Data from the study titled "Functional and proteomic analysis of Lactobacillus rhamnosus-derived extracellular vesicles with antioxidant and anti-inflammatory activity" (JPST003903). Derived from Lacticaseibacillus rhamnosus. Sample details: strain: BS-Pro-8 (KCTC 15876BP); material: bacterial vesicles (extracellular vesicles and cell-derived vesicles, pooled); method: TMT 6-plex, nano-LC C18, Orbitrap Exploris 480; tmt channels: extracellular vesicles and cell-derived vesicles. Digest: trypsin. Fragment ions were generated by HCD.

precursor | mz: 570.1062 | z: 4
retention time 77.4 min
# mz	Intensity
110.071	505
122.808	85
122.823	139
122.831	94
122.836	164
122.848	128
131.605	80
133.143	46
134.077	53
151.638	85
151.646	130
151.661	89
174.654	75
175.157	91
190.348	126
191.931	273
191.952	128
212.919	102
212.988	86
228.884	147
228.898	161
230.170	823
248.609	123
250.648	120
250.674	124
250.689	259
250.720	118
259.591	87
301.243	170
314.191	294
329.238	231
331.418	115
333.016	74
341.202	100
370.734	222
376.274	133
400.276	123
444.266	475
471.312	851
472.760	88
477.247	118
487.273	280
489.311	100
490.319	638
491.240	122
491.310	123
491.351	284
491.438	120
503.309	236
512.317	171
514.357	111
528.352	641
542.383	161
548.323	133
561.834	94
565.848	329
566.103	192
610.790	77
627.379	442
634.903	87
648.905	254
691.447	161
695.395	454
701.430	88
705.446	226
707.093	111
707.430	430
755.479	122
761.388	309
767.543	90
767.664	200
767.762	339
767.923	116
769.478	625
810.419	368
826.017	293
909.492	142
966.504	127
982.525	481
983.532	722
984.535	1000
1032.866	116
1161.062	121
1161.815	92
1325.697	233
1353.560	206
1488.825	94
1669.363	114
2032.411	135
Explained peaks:
ion	m/z
y1 +K[+229.1629]	376.274
y2 +N	490.319
y3 +H	627.379
y3++	314.191
y4++ +L	370.734
y6++ +IQ	491.310
b6++	528.352
b9++ +PGS	648.905
b10++ +I	705.446
b11++ +Q	769.478
b12++ +L	826.017
p-NH3++++	565.848
LAK[+229.1629] internal	542.383
imm H	110.071
whole tag	230.170
p-NH3++++ 13C	566.103
Proposed peptide: [+229.1629]-GQVLAK[+229.1629]PGSIQLHNK[+229.1629] [0.99]
Formula: C94[13C]12H180N25[15N]3O26 | Calculated mass: 2276.3937 Da | Share of listed intensity explained: 30% | Cleavages seen: 7 of 14 | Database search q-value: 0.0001 | Order not fixed by the main ion series: G1-K6, P7-S9